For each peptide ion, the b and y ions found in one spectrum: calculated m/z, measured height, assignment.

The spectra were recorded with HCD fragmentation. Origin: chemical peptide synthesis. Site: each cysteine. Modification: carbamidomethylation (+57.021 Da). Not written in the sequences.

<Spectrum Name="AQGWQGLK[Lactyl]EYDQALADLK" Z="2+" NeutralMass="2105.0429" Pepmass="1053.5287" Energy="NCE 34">
<mz>147.1128 200.1030 257.1244 260.1969 375.2238 443.2037 446.2609 559.3450 571.2623 628.2838 630.3821 758.4407 774.3599 873.4677 941.4839 1036.5310 1165.5735 1365.6897 1478.7737 1535.7952 1663.8538</mz>
<int>4290 9136 10000 7988 3640 2583 5723 5303 1527 663 4495 3630 636 3677 657 4707 6201 6152 1478 6660 1053</int>
<ion>"y1" "b2" "b3" "y2" "y3" "b4" "y4" "y5" "b5" "b6" "y6" "y7" "b13 2+" "y8" "b8" "y9" "y10" "y11" "y12" "y13" "y14"</ion>
</Spectrum>

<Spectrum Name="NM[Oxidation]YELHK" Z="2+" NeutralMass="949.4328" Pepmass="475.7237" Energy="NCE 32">
<mz>147.1128 262.0856 284.1717 397.2558 402.6709 418.7022 425.1489 526.2984 554.1915 667.2756 689.3617 804.3345 836.3971</mz>
<int>10000 4866 3367 1997 57 1548 420 2125 652 246 8003 278 1002</int>
<ion>"y1" "b2" "y2" "y3" "b6 2+" "y6 2+" "b3" "y4" "b4" "b5" "y5" "b6" "y6"</ion>
</Spectrum>

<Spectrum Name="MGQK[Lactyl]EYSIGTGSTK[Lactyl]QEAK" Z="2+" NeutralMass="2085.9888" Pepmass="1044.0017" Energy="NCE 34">
<mz>317.1278 347.1925 475.2511 517.2439 675.3672 776.4149 920.4683 1021.5161 1078.5375 1191.6216 1278.6536 1441.7169 1570.7595</mz>
<int>2338 1055 1284 2360 2054 1439 2417 1522 10000 2170 5586 3499 1707</int>
<ion>"b3" "y3" "y4" "b4" "y5" "y6" "y8" "y9" "y10" "y11" "y12" "y13" "y14"</ion>
</Spectrum>

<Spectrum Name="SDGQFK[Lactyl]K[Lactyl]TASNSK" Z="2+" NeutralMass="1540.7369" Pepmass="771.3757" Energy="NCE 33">
<mz>147.1128 203.0663 234.1448 348.1878 388.1463 435.2198 506.2569 607.3046 807.4207 1007.5367 1154.6052</mz>
<int>5347 4238 3777 4905 2793 4775 3887 9941 10000 8999 8931</int>
<ion>"y1" "b2" "y2" "y3" "b4" "y4" "y5" "y6" "y7" "y8" "y9"</ion>
</Spectrum>

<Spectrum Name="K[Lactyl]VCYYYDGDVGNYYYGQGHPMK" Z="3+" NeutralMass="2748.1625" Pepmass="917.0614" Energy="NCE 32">
<mz>147.1128 278.1533 300.1918 349.1761 375.2061 512.2650 569.2864 618.7475 679.3033 696.7925 697.3450 707.8141 753.8139 754.3665 757.3483 900.8859 1026.9197 1063.9492 1080.4932 1121.4608 1243.5564 1357.5994 1414.6208 1513.6892</mz>
<int>4797 395 7056 2708 9180 1375 2253 441 325 528 1461 1259 1324 10000 1492 624 282 699 5806 4907 5801 2000 4160 414</int>
<ion>"y1" "y2" "b2" "y6 2+" "y3" "y4" "y5" "b9 2+" "y11 2+" "b11 2+" "y6" "y12 2+" "b12 2+" "y7" "y13 2+" "y16 2+" "b16 2+" "y18 2+" "y9" "b8" "y10" "y11" "y12" "y13"</ion>
</Spectrum>